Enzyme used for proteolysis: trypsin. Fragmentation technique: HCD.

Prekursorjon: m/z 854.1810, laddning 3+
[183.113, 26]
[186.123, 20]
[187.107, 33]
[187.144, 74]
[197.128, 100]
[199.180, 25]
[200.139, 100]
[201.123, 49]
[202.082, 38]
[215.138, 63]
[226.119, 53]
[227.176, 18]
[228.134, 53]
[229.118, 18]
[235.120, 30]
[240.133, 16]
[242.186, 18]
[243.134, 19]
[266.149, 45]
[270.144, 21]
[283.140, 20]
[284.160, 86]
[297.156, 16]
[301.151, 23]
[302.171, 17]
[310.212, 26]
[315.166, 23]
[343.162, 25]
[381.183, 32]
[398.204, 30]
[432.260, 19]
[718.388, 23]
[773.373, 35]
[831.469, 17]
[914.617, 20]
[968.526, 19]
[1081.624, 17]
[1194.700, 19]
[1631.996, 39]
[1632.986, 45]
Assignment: ITSVNSLTLPVLKLLHLSAQWVK (0.90)
Molecular formula: C120H202N30O31
Theoretical neutral mass: 2559.5152 Da
Error: +2.3 ppm
Matched intensity: 47%
Observed mass: 2559.521 Da
Peaks accounted for: 432.260 [y3+] | 718.388 [y6+] | 831.469 [y7+] | 968.526 [y8+] | 1081.624 [y9+] | 1194.700 [y10+] | 1631.996 [y14+] | 215.138 [b2+] | 302.171 [b3+] | 197.128 [b2-H2O+] | 284.160 [b3-H2O+] | 187.144 [a2+] | 283.140 [internal SVN-H2O] | 297.156 [internal NSL-H2O] | 301.151 [internal SVN] | 310.212 [internal LPV] | 315.166 [internal NSL] | 1632.986 [y14+ M+1]